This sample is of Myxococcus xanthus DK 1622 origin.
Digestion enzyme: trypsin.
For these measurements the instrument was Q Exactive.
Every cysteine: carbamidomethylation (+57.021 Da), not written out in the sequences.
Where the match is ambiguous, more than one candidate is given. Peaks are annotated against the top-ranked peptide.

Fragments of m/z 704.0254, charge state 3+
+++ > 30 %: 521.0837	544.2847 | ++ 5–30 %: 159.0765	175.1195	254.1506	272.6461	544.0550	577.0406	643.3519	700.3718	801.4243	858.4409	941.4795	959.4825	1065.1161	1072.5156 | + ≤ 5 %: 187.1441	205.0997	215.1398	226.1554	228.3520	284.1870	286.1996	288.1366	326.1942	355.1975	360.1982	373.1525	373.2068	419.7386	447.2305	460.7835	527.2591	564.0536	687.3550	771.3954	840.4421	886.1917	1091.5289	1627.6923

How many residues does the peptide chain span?
21 residues long.

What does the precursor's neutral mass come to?
First m/z − 1.00728, then × 3: 2109.054 Da.

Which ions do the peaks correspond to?
y1 at 175.1195, y3 at 360.1982, y4 at 447.2305, y5 at 544.2847, y5^2 at 272.6461, y6 at 643.3519, y7 at 700.3718, y8 at 801.4243, y9 at 858.4409, y10 at 959.4825, b2 at 159.0765, b4 at 373.2068, y5-NH3 at 527.2591, y9-H2O at 840.4421, y10-H2O at 941.4795, y11-H2O at 1072.5156, b3-H2O at 254.1506, b4-H2O at 355.1975, TI-CO internal at 187.1441, TI internal at 215.1398

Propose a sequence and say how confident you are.
1. GTITTQGTFLMTGTGVPSANR, 99%

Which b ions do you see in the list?
b2 and b4.